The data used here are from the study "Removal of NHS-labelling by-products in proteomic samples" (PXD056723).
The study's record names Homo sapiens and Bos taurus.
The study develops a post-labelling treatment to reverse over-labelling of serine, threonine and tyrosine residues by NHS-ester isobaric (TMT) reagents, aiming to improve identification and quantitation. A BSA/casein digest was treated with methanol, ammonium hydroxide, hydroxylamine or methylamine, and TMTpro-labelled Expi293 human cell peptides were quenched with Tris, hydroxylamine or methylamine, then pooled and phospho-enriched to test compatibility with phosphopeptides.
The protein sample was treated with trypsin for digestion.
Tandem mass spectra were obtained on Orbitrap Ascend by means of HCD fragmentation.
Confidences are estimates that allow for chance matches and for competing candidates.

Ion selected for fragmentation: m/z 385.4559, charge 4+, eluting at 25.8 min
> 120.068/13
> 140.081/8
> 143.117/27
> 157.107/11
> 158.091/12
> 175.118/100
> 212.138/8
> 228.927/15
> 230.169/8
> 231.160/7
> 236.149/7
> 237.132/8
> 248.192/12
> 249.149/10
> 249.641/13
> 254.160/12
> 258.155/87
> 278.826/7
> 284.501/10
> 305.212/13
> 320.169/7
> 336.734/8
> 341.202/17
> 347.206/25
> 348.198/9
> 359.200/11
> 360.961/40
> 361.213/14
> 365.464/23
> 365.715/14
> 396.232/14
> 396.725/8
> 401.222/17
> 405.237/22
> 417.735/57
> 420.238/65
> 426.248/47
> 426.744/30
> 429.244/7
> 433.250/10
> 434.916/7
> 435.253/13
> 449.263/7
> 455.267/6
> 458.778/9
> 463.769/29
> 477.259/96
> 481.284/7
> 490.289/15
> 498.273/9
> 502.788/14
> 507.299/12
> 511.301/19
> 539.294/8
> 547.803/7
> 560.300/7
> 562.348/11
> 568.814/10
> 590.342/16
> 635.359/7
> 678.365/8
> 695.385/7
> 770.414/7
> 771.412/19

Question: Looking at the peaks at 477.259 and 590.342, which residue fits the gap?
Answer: The gap equals 113.083 and corresponds to leucine or isoleucine (L/I), which has a residue mass of 113.084.

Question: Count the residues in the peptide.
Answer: Length: 10 residues.

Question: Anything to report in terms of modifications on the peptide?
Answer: Yes. Present: a TMTpro tag on the N-terminus and phosphorylation on T6.

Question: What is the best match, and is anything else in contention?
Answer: [TMTpro]-DGLPRT[Phospho]PSRR - near certain

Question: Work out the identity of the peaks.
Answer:
ion	m/z
y1-H2O+	157.107
y1-NH3+	158.091
y1+	175.118
y4-H2O++	249.149
y4-NH3++	249.641
internal PR	254.160
y4++	258.155
cleaved tag	305.212
p-H3PO4++++	360.961
p-H3PO4++++ isotope	361.213
y3-NH3+	401.222
b1+	420.238
y7-H3PO4++	426.248
a2+	449.263
b6-H3PO4++	463.769
b2+	477.259
y4-NH3+	498.273
y9-H3PO4++	511.301
a3+	562.348
b3+	590.342

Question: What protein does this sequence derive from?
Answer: Serine/arginine repetitive matrix protein 2 (SRRM2, Q9UQ35, Homo sapiens), residues 1429 to 1438 (other genes whose proteins hold it: 1).

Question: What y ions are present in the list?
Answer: y1 and y4.

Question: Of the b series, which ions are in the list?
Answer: b1, b2 and b3.